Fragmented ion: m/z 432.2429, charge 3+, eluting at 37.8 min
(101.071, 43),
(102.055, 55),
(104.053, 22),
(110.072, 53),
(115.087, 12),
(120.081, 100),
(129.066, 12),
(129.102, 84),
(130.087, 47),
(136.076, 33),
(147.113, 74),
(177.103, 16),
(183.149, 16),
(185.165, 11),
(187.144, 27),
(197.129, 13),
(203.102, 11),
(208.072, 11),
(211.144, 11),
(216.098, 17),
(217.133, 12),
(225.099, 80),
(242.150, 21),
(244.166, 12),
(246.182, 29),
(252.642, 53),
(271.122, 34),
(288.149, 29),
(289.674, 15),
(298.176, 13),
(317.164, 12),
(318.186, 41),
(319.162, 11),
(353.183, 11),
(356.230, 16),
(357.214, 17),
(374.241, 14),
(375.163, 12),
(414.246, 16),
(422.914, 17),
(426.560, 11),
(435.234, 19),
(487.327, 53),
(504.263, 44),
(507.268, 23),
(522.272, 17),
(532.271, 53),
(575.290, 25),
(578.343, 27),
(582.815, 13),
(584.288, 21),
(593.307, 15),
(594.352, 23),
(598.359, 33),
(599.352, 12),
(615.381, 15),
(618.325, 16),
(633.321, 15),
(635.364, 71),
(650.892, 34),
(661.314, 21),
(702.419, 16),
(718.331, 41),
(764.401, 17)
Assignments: 129.102 [y1-H2O] | 225.099 [b2] | 147.113 [y1] | 110.072 [imm H] | 487.327 [y4] | 130.087 [y1-NH3] | 504.263 [b5-H2O] | 101.071 [imm Q] | 598.359 [y5-NH3] | 246.182 [y2] | 288.149 [b6-H2O++] | 575.290 [b6-H2O] | 435.234 [b4] | 357.214 [y3-NH3] | 522.272 [b5] | 702.419 [y6] | 356.230 [y3-H2O] | 593.307 [b6] | 615.381 [y5] | 374.241 [y3] | 298.176 [int PLS] | 244.166 [y4++] | 426.560 [p-NH3+++]
Candidates:
1) SHPLSASQIQVK	near certain
Formula: C56H95N17O18
Calculated mass: 1293.7041 Da
Intensity explained: 43%
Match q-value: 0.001
Peptide ends: one end was not made by the enzyme
Order taken from the database: S1-H2, P3-L4

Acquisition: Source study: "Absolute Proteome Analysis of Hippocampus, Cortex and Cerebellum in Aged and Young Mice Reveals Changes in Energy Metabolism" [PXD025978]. The biological material was derived from Mus musculus. Recorded for this sample: strain: C57BL/10J; extract: SDS lysate, MED FASP LysC and trypsin digest. Digestion enzyme: trypsin. Instrument used: Q Exactive HF. Fragmentation used: HCD.